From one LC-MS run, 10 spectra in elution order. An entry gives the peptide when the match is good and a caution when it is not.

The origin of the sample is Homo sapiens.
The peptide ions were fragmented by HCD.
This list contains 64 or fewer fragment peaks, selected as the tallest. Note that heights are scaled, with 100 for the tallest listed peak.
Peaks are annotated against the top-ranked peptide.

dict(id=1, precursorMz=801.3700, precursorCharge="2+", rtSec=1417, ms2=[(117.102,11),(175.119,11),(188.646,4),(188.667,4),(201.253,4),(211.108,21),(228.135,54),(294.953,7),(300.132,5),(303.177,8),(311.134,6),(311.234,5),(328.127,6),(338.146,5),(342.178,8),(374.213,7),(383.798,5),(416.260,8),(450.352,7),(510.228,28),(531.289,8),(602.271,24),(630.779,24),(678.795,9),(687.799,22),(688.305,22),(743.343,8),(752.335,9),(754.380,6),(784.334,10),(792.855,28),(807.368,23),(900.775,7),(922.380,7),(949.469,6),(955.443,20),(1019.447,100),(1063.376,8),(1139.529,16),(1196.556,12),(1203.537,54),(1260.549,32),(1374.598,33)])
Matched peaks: {"1019.447": "y8", "228.135": "b2", "1203.537": "y10", "1374.598": "y12", "1260.549": "y11", "510.228": "y8^2", "792.855": "parent-NH3^2", "602.271": "y10^2", "630.779": "y11^2", "807.368": "y6", "688.305": "y12^2+i", "687.799": "y12^2", "211.108": "b2-NH3", "955.443": "y8-CH4SO", "1139.529": "y10-CH4SO", "1196.556": "y11-CH4SO", "175.119": "y1", "678.795": "y12-H2O^2", "416.260": "y3", "531.289": "y4", "342.178": "b3", "303.177": "y2", "300.132": "QNG internal"}
Plausible peptides:
1. VQNGPSPDEM[Oxidation]DIQR (very high, 99%)
Modifications: oxidation on M10
Error: +6.4 ppm
Explained intensity: 81%

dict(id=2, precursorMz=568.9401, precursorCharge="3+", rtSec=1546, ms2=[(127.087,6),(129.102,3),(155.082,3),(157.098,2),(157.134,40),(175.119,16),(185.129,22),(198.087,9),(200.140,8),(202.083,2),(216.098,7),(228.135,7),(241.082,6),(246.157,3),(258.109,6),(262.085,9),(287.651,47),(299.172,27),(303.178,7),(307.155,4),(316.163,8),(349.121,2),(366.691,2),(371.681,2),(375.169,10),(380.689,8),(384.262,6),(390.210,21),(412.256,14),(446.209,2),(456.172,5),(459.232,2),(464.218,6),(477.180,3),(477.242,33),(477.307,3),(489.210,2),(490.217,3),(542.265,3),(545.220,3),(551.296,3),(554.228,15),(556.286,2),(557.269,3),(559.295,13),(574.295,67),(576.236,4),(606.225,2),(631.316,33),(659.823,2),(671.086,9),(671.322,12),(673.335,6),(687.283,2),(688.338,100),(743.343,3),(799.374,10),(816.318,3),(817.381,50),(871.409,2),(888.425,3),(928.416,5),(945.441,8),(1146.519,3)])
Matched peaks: {"688.338": "y7", "574.295": "y5", "817.381": "y8", "287.651": "y5^2", "157.134": "a2", "477.242": "y4", "631.316": "y6", "299.172": "b3", "185.129": "b2", "390.210": "y3", "175.119": "y1", "412.256": "b4", "559.295": "b5", "799.374": "y8-H2O", "375.169": "NIM[Oxidation] internal", "262.085": "M[Oxidation]N internal", "198.087": "SQ-H2O internal", "316.163": "y6^2", "945.441": "y9", "200.140": "LN-CO internal", "303.178": "y2", "216.098": "SQ internal", "228.135": "LN internal", "464.218": "y9-H2O^2", "673.335": "b6", "258.109": "QE internal", "127.087": "GP-CO internal", "384.262": "a4", "928.416": "y9-NH3", "307.155": "y6-H2O^2", "155.082": "GP internal", "477.180": "M[Oxidation]NSQ internal", "557.269": "y5-NH3", "1146.519": "y11", "888.425": "b8", "542.265": "b5-NH3", "743.343": "b7-NH3", "489.210": "NIM[Oxidation]N internal", "349.121": "M[Oxidation]NS internal", "556.286": "y5-H2O", "202.083": "NS internal", "459.232": "y4-H2O"}
Plausible peptides:
1. ALNIM[Oxidation]NSQEGGPSSQR (very high, 99%)
Modifications: oxidation on M5
Error: +5.1 ppm
Explained intensity: 87%

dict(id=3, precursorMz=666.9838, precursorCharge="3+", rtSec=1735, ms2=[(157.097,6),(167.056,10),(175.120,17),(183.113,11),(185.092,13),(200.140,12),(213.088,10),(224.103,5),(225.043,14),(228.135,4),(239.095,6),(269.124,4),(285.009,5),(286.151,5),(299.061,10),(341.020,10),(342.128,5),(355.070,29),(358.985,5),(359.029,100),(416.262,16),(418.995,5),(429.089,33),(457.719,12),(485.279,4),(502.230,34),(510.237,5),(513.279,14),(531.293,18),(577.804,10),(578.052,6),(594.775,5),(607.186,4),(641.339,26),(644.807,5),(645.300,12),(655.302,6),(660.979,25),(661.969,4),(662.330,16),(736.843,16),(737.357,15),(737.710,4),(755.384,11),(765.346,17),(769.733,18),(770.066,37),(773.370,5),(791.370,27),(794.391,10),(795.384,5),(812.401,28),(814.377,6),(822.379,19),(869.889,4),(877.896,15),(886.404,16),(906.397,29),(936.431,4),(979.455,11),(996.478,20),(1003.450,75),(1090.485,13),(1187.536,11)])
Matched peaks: {"1003.450": "y8", "502.230": "y8^2", "906.397": "y7", "812.401": "b7", "791.370": "y6", "641.339": "b5", "660.979": "parent-H2O^3", "996.478": "b9", "531.293": "y4", "175.120": "y1", "416.262": "y3", "662.330": "y5", "513.279": "b4", "185.092": "PS internal", "1090.485": "y9", "645.300": "y5-NH3", "200.140": "QV-CO internal", "755.384": "b6", "979.455": "b9-NH3", "1187.536": "y10", "213.088": "PD internal", "794.391": "b7-H2O", "157.097": "PS-CO internal", "342.128": "PDE internal", "286.151": "b2", "228.135": "QV internal", "269.124": "b2-NH3"}
Plausible peptides:
1. Q[Deamidated]RQVQNGPSPDEMDIQR (moderate, 65%)
2. QRQ[Deamidated]VQNGPSPDEMDIQR (very low, 30%)
These differ only in where the modification sits.

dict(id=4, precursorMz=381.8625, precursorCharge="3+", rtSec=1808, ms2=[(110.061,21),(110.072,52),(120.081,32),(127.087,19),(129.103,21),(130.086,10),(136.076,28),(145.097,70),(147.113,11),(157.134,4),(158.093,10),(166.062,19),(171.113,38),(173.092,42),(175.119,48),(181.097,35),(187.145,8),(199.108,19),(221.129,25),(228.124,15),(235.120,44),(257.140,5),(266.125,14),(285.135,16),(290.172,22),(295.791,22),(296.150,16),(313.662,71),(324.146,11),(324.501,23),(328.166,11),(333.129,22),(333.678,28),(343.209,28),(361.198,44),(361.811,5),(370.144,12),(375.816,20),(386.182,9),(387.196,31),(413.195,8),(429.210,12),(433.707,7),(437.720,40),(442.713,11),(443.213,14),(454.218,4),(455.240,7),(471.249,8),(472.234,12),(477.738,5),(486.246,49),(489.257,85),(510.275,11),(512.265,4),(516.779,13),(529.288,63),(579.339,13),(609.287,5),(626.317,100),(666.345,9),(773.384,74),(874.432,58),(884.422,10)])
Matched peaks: {"626.317": "y4", "489.257": "y3", "773.384": "y5", "313.662": "y4^2", "145.097": "a2", "874.432": "y6", "110.072": "immonium H", "486.246": "y7^2", "175.119": "y1", "361.198": "y2", "173.092": "b2", "437.720": "y6^2", "171.113": "TP-CO internal", "181.097": "TP-H2O internal", "120.081": "immonium F", "387.196": "y5^2", "324.501": "y7^3", "199.108": "TP internal", "285.135": "FH internal", "266.125": "HQ internal", "429.210": "y6-NH3^2", "472.234": "y3-NH3", "328.166": "b6^2", "158.093": "y1-NH3", "386.182": "TFH internal", "471.249": "y3-H2O", "413.195": "FHQ internal", "257.140": "FH-CO internal", "609.287": "y4-NH3", "477.738": "y7-NH3^2"}
Plausible peptides:
1. ATPTFHQWR (very high, 99%)
Modifications: none
Error: +3.1 ppm
Explained intensity: 64%

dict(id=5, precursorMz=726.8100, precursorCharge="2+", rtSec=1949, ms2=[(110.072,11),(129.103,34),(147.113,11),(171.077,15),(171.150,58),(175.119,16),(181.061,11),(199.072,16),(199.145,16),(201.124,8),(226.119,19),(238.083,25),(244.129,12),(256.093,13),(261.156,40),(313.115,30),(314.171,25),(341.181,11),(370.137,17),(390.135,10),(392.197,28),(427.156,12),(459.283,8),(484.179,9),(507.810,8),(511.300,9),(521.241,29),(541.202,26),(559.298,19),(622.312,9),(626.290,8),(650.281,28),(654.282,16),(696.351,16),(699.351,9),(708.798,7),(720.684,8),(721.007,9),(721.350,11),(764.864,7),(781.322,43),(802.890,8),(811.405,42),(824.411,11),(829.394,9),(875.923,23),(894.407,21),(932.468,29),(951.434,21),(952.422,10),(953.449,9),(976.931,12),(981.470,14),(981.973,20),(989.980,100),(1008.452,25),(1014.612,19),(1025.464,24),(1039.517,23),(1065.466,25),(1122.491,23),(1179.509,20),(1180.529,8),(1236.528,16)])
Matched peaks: {"781.322": "y6", "261.156": "y2", "129.103": "y1-H2O", "313.115": "b4-H2O", "521.241": "y4", "650.281": "y5", "392.197": "y3", "541.202": "b8-H2O", "1008.452": "y9", "1065.466": "y10", "1122.491": "y11", "951.434": "y8", "894.407": "y7", "1179.509": "y12", "370.137": "b5-H2O", "1236.528": "y13", "199.072": "b2-H2O", "654.282": "b9-H2O", "256.093": "b3-H2O", "244.129": "y2-NH3", "427.156": "b6-H2O", "147.113": "y1", "390.135": "MEE internal", "484.179": "b7-H2O"}
Plausible peptides:
1. [Acetyl]-SSGGGGGGLMEEMNK (very high, 99%)
Modifications: acetylation on the N-terminus
Error: +2.3 ppm
Explained intensity: 43%

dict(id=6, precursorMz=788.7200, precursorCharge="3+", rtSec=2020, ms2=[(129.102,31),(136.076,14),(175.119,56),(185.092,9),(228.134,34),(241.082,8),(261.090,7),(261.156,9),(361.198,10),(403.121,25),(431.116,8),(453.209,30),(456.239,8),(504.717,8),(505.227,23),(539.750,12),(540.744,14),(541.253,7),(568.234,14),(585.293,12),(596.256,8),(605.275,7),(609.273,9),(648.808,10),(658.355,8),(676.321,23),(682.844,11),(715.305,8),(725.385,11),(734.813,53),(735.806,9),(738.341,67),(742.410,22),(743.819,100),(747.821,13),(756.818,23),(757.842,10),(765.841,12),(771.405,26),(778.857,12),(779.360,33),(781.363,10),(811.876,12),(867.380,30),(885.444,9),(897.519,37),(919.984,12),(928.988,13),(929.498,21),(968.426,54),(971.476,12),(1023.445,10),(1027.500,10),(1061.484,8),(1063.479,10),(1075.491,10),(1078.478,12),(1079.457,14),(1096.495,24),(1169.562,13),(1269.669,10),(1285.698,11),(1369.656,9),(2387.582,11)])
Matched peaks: {"738.341": "y6", "175.119": "y1", "968.426": "y8", "453.209": "y3", "867.380": "y7", "1096.495": "y9", "742.410": "b7", "136.076": "immonium Y", "1079.457": "y9-NH3", "568.234": "y4", "1169.562": "b12", "1078.478": "y9-H2O", "539.750": "y9-H2O^2", "811.876": "y15^2", "585.293": "b12^2", "725.385": "b7-NH3"}
Plausible peptides:
1. KSTPLSQPSAN[Deamidated]GVQTEGLDYDR (high, 90%)
Modifications: deamidation on N11
Error: +5.9 ppm
Explained intensity: 34%

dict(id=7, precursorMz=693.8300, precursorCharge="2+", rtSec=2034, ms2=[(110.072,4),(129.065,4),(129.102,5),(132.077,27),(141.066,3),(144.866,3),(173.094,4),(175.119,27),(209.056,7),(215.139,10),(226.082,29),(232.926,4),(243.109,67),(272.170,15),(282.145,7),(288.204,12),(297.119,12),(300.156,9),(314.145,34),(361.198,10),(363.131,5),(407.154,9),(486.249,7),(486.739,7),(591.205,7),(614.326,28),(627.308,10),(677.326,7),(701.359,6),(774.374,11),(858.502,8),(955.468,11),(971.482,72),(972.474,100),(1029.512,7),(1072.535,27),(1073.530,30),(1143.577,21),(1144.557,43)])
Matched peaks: {"972.474": "y7", "243.109": "b2", "1144.557": "y9", "314.145": "b3", "1073.530": "y8", "226.082": "b2-NH3", "175.119": "y1", "297.119": "b3-NH3", "774.374": "y5", "361.198": "y2", "627.308": "y4", "300.156": "TPT internal", "486.739": "y7^2", "282.145": "TPT-H2O internal", "110.072": "immonium H", "173.094": "AT internal"}
Plausible peptides:
1. NQATPTFHQ[Deamidated]WR (very high, 99%)
Modifications: deamidation on Q9
Error: -1.6 ppm
Explained intensity: 57%

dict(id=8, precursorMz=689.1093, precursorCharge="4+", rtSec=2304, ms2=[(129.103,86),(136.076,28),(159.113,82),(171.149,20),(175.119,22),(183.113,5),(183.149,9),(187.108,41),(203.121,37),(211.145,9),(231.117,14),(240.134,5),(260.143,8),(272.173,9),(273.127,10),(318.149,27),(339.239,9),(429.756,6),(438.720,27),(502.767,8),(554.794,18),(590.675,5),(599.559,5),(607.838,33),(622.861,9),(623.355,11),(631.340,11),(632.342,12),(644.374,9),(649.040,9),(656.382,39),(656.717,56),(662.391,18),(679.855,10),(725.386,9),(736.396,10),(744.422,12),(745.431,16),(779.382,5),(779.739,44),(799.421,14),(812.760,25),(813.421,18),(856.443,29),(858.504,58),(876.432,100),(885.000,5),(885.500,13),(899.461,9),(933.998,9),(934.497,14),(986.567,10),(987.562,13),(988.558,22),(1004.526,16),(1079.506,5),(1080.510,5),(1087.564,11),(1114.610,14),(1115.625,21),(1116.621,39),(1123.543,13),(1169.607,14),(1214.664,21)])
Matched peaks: {"876.432": "y8", "159.113": "a2", "779.739": "y20^3", "187.108": "b2", "203.121": "VM-CO internal", "607.838": "y11^2", "856.443": "y22^3", "136.076": "immonium Y", "318.149": "b3", "438.720": "y8^2", "812.760": "y21^3", "175.119": "y1", "1214.664": "y11", "1004.526": "y9", "231.117": "VM internal", "1087.564": "y19^2", "339.239": "PIK internal", "725.386": "y19^3", "183.149": "PI-CO internal", "211.145": "PI internal", "502.767": "y9^2", "779.382": "y7"}
Plausible peptides:
1. SVMVYDDTSKKWVPIKPGQQGFSR (high, 90%)
Modifications: none
Error: +2.7 ppm
Explained intensity: 47%

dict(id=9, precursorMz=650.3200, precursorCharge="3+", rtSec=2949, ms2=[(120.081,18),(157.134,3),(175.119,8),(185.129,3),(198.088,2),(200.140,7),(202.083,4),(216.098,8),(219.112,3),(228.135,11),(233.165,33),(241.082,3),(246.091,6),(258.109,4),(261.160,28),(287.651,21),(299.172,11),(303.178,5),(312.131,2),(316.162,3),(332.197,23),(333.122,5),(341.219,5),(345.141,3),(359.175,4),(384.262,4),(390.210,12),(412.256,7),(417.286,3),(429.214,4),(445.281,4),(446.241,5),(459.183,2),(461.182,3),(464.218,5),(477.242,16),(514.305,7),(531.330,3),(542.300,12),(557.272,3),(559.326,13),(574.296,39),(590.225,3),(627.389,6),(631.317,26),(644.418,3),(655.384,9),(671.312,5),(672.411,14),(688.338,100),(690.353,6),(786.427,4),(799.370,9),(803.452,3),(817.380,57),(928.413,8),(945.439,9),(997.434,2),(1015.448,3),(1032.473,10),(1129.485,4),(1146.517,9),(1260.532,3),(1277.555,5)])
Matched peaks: {"688.338": "y7", "817.380": "y8", "574.296": "y5", "233.165": "a2", "261.160": "b2", "631.317": "y6", "332.197": "b3", "287.651": "y5^2", "120.081": "immonium F", "477.242": "y4", "672.411": "b6", "559.326": "b5", "542.300": "b5-NH3", "390.210": "y3", "299.172": "ALN internal", "228.135": "LN internal", "1032.473": "y10", "799.370": "y8-H2O", "945.439": "y9", "655.384": "b6-NH3", "1146.517": "y11", "928.413": "y9-NH3", "175.119": "y1", "216.098": "SQ internal", "412.256": "ALNI internal", "200.140": "LN-CO internal", "246.091": "MN internal", "464.218": "y9-H2O^2", "303.178": "y2", "341.219": "LNI internal", "446.241": "FALN internal", "1277.555": "y12", "671.312": "y7-NH3", "333.122": "MNS internal", "1129.485": "y11-NH3", "786.427": "b7-NH3", "445.281": "b4", "359.175": "NIM internal", "202.083": "NS internal", "258.109": "QE internal", "219.112": "FA internal", "803.452": "b7", "1260.532": "y12-NH3", "417.286": "a4", "316.162": "y6^2", "531.330": "a5", "345.141": "SQE internal", "557.272": "y5-NH3", "1015.448": "y10-NH3", "185.129": "AL internal", "644.418": "a6", "461.182": "MNSQ internal", "157.134": "AL-CO internal", "459.183": "NSQE internal", "198.088": "SQ-H2O internal"}
Plausible peptides:
1. LFALNIMNSQEGGPSSQR (high, 90%)
Modifications: none
Error: -4.7 ppm
Explained intensity: 94%

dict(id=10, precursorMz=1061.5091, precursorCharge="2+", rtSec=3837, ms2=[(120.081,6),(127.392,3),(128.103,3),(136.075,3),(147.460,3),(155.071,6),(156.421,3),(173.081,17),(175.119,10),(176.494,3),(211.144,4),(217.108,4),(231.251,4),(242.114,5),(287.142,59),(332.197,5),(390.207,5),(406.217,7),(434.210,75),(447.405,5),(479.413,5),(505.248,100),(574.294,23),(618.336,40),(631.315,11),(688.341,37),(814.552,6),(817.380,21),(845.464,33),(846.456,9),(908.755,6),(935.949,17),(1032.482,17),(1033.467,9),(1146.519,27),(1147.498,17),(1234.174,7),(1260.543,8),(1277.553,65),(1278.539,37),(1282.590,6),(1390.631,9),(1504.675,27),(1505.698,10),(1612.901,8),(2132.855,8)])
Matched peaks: {"505.248": "b4", "434.210": "b3", "1277.553": "y12", "287.142": "b2", "618.336": "b5", "688.341": "y7", "845.464": "b7", "1504.675": "y14", "1146.519": "y11", "574.294": "y5", "817.380": "y8", "1032.482": "y10", "631.315": "y6", "175.119": "y1", "1390.631": "y13", "1260.543": "y12-NH3", "406.217": "a3", "120.081": "immonium F", "332.197": "LFA internal", "390.207": "y3", "242.114": "GPS internal"}
Plausible peptides:
1. [Acetyl]-MLFALNIMNSQEGGPSSQR (very high, 99%)
Modifications: acetylation on the N-terminus
Error: +2.5 ppm
Explained intensity: 74%